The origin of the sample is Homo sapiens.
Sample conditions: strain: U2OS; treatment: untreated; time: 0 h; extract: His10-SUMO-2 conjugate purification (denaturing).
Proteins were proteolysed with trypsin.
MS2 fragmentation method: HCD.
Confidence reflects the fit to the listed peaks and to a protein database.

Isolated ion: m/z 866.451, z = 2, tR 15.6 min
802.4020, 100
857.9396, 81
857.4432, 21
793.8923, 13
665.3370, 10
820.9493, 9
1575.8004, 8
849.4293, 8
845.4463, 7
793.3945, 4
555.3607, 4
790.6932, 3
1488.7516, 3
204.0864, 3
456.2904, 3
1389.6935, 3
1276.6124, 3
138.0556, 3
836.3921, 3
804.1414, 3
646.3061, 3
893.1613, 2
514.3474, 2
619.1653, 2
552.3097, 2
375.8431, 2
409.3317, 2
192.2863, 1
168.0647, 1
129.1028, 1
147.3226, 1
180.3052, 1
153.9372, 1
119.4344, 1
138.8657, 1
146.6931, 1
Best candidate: RSVIVC[Carbamidomethyl]QSRNEAQGK
Confidence in the match: high, 99%
Chemical formula: C69H122N26O24S
Share of listed intensity explained: 77%
Cleavages seen: 9 of 14
Protein: Zinc finger and BTB domain-containing protein 21 (ZBTB21, Q9ULJ3)
Location: 147-161
Precursor neutral mass: 1730.887 Da
Order taken from the database: C6-S8, N10-E11, A12-G14
Marked peaks: y7 802.4020; precursor-17^2 857.9396; precursor-18^2 857.4432; b11^2 665.3370; y14 1575.8004; b14^2 793.3945; b5 555.3607; y13 1488.7516; b4 456.2904; y12 1389.6935; y11 1276.6124; y6 646.3061; y1-18 129.1028